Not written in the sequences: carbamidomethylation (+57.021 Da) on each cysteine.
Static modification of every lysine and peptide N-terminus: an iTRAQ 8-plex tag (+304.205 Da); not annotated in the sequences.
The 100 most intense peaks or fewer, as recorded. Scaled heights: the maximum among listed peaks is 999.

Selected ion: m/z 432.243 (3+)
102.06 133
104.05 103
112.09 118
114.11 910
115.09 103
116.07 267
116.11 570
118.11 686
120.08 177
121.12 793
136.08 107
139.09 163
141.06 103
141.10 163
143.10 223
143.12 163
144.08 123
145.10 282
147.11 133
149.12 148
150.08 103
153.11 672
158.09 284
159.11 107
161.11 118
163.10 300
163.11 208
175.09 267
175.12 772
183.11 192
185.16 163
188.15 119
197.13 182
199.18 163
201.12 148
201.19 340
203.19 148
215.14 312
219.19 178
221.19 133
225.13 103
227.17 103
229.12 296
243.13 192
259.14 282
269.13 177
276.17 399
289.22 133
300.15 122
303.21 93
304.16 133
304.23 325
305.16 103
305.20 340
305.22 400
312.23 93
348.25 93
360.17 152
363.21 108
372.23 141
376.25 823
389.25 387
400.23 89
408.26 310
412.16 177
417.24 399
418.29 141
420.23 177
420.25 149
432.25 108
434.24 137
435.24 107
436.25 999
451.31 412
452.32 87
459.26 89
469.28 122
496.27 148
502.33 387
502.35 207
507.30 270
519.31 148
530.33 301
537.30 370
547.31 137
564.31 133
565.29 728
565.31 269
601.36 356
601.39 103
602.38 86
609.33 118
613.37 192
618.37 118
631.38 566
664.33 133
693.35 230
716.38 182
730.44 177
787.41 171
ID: MEVELITR
Assignment confidence: firm
Also possible: none found
Modifications: only the fixed ones
Explained intensity: 37%
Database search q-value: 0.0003
Source protein: Negative elongation factor complex member B (NELFB, A0ABI8AKG6)
Neutral mass: 1293.707 Da
Residues whose order the peaks leave open: none
Annotated peaks: b1+ 436.25, reporter ion 114.11, reporter ion 121.12, y1+ 175.12, b2+ 565.29, reporter ion 118.11, reporter ion 116.11, y5+ 631.38, y2+ 276.17, y4+ 502.33, y3+ 389.25, a2+ 537.30, a1+ 408.26, y1-NH3+ 158.09, y2-NH3+ 259.14, y5-H2O+ 613.37, y6+ 730.44, y3-NH3+ 372.23, M immonium 104.05

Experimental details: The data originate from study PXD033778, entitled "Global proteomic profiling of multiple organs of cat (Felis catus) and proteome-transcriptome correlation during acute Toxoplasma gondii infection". The sample comes from Felis catus. Conditions of this sample: time: 7 days post-infection. The enzyme used for digestion was trypsin. The measurements were made on TripleTOF 5600.